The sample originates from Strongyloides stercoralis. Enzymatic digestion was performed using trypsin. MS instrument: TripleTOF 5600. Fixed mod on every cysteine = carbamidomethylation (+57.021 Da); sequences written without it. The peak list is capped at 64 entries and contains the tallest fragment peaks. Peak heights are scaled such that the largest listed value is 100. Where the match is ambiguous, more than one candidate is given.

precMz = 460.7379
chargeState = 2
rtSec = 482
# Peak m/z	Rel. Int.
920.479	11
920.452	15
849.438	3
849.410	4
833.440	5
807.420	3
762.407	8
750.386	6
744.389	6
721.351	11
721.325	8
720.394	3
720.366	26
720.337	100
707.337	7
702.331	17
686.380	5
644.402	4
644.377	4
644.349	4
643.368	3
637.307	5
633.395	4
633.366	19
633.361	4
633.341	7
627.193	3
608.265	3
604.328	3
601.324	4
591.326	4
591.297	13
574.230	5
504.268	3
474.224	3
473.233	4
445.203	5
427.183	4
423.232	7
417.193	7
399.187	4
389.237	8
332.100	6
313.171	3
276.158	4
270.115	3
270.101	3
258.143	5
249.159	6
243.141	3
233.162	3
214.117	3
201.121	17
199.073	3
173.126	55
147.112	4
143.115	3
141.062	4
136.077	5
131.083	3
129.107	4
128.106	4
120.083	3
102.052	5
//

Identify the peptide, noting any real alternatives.
SIESDLEK, probability 99%

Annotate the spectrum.
720.34 y6; 173.13 a2; 201.12 b2; 702.33 y6-H2O; 920.45 parent; 591.30 y5; 389.24 y3; 417.19 b4; 833.44 y7; 258.14 y2-H2O; 147.11 y1; 399.19 b4-H2O; 276.16 y2; 504.27 y4

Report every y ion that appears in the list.
y1, y2, y3, y4, y5, y6 and y7.

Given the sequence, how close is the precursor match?
Expected m/z 460.7322; deviation +12.4 ppm.

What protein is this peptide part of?
60S ribosomal protein L3 (A0AAF5D8V8), residues 159 to 166; it is shared, with other genes numbering 2.

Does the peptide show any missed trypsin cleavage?
It has none.